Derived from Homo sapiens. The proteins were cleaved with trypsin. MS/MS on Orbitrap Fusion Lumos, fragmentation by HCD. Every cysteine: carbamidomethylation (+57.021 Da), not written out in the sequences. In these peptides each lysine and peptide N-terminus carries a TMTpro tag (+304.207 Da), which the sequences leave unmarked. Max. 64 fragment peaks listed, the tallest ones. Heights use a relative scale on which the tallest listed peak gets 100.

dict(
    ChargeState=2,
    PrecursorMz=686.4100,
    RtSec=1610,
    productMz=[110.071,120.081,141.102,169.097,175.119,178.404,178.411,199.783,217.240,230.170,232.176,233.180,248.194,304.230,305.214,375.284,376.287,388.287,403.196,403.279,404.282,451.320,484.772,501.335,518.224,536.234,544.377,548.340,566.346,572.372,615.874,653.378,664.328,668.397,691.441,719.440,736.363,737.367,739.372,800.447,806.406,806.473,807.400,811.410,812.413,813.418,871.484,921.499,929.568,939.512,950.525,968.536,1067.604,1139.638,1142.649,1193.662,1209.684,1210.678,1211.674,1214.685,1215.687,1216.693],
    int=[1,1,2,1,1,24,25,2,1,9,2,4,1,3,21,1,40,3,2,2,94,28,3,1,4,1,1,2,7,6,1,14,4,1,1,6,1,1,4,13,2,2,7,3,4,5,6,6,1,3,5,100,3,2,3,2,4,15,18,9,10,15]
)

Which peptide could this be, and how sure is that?
- VPAFSDK (prob. 99%)

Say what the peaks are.
imm F 120.08
internal PA-28 141.10
internal PA 169.10
intact tag 305.21
a1 376.29
internal PAFS 403.20
b1 404.28
y1 451.32
y6^2 484.77
b2 501.34
internal PAFSD 518.22
a3 544.38
y2-18 548.34
y2 566.35
b3 572.37
y3 653.38
a4 691.44
b4 719.44
y4 800.45
b5 806.47
y5 871.48
b6 921.50
y6-18 950.53
y6 968.54